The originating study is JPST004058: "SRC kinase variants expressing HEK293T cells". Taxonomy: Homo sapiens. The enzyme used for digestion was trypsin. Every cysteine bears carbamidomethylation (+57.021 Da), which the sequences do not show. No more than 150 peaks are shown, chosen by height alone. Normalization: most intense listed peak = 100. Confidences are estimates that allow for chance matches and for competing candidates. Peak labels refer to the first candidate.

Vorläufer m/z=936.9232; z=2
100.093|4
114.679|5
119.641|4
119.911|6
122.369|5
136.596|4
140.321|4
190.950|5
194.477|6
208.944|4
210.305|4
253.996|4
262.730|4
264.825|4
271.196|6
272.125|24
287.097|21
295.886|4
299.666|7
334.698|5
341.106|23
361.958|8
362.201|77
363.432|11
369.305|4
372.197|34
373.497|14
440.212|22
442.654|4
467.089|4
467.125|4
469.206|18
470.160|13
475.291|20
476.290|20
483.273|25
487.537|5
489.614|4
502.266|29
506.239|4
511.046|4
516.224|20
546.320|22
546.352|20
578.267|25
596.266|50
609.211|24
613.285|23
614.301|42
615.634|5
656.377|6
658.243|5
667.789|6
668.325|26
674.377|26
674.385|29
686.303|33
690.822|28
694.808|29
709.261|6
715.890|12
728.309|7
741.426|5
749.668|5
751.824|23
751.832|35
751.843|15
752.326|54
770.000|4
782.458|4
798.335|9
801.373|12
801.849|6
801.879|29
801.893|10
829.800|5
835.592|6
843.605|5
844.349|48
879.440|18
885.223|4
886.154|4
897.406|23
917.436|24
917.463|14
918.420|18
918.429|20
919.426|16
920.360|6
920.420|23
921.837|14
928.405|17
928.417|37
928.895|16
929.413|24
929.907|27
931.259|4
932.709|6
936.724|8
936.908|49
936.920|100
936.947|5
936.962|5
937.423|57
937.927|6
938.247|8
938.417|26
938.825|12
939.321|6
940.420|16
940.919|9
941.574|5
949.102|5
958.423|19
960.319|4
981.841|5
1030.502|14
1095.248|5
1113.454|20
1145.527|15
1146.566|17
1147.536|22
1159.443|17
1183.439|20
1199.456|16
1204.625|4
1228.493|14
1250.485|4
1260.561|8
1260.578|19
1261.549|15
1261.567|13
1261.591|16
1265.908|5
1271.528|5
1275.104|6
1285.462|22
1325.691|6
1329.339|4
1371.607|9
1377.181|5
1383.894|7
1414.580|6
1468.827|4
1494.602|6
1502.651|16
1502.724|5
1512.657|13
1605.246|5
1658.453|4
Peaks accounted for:
y4: 362.201
y5: 475.291
y6: 546.320
y7: 674.385
y9: 1030.502
y10: 1145.527
y11: 1260.561
y12²⁺: 694.808
y13: 1502.651
y13²⁺: 751.832
y14²⁺: 801.373
b3: 272.125
b6: 613.285
b7: 728.309
b10: 1199.456
y7-H2O: 656.377
y12-NH3: 1371.607
y12-NH3²⁺: 686.303
b6-NH3: 596.266
b13-NH3: 1494.602
p-NH3²⁺: 928.405
p²⁺: 936.920
p²⁺ isotope: 937.423
p²⁺ 2nd isotope: 937.927
Rank 1: GDVVNQDDLY[Phospho]QALASGK
Estimated confidence: almost certain
Chemical formula: C76H122N21O32P
Calculated mass: 1871.8302 Da
Precursor error: +0.9 ppm